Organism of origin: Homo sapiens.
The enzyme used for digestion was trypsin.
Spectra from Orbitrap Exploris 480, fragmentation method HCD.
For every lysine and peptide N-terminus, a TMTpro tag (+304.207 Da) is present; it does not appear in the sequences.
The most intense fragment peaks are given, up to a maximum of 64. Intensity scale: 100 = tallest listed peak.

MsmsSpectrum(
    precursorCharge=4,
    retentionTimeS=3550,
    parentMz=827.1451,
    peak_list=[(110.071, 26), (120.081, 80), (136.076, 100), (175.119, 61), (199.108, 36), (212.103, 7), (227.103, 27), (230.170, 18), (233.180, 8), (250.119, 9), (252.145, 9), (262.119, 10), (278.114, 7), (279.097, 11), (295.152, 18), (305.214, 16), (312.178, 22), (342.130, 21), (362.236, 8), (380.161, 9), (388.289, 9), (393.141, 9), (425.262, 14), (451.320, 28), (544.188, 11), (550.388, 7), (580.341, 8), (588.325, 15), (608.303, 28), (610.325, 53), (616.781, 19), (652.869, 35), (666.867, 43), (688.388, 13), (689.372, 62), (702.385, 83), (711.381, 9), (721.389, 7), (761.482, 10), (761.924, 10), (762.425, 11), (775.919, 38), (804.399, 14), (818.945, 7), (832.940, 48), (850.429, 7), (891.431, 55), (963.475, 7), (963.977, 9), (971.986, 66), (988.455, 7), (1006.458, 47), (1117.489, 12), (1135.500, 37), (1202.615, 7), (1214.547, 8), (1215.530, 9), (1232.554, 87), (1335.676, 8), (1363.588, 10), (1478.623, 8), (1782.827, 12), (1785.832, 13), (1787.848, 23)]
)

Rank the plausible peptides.
* GMDIERVNIAFNYDMPEDSDTYLHR [0.99]

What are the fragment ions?
- 175.119: y1
- 312.178: y2
- 425.262: y3
- 588.325: y4
- 689.372: y5
- 804.399: y6
- 891.431: y7
- 1006.458: y8
- 1135.500: y9
- 1232.554: y10
- 616.781: y10(2+)
- 1363.588: y11
- 1478.623: y12
- 362.236: b1
- 608.303: b3
- 721.389: b4
- 850.429: b5
- 610.325: b8(2+)
- 666.867: b9(2+)
- 702.385: b10(2+)
- 775.919: b11(2+)
- 832.940: b12(2+)
- 971.986: b14(2+)
- 295.152: y2-NH3
- 988.455: y8-H2O
- 1117.489: y9-H2O
- 1214.547: y10-H2O
- 1215.530: y10-NH3
- 1202.615: b8-NH3
- 963.475: b14-NH3(2+)
- 199.108: internal PE-CO
- 227.103: internal PE
- 250.119: internal NY-CO
- 262.119: internal FN
- 278.114: internal NY
- 279.097: internal YD
- 342.130: internal PED
- 393.141: internal NYD
- 544.188: internal PEDSD
- 110.071: Imm-H
- 120.081: Imm-F
- 136.076: Imm-Y
- 305.214: intact tag
- 963.977: b14-NH3(2+) 13C

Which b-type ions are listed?
b1, b3, b4, b5, b8, b9, b10, b11, b12 and b14.